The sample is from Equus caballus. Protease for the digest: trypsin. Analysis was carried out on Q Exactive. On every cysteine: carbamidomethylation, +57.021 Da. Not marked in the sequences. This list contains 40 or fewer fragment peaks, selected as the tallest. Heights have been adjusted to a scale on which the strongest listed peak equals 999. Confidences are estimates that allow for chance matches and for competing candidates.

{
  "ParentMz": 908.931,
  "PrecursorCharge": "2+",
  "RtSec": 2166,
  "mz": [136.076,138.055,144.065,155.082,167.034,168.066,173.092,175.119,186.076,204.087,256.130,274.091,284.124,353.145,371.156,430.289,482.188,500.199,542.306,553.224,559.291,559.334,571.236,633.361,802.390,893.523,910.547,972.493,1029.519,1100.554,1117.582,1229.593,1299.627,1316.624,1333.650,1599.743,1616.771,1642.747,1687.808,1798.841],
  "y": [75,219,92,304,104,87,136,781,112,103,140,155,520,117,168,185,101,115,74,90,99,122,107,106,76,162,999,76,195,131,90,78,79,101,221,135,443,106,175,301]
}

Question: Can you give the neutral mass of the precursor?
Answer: 1815.847 Da; that is (m/z − 1.00728) times 2.

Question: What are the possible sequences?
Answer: EAPGESEAGGLMEEVRR
Conf.: near certain
Other candidates: none found

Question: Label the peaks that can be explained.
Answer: {"y1": 175.119, "y3": 430.289, "y4": 559.334, "y10": 1117.582, "y10(2+)": 559.291, "y12": 1333.650, "y15": 1616.771, "y16": 1687.808, "b6": 571.236, "b16": 1642.747, "y4-17": 542.306, "y6-17": 802.390, "y8-17": 972.493, "y9-17": 1029.519, "y10-17": 1100.554, "y11-17": 1229.593, "y12-17": 1316.624, "y15-17": 1599.743, "b6-18": 553.224, "a2": 173.092, "internal-PG": 155.082, "internal-PGE": 284.124, "internal-PGES": 371.156, "internal-PGESE": 500.199}

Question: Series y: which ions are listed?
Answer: y1, y3, y4, y10, y12, y15 and y16.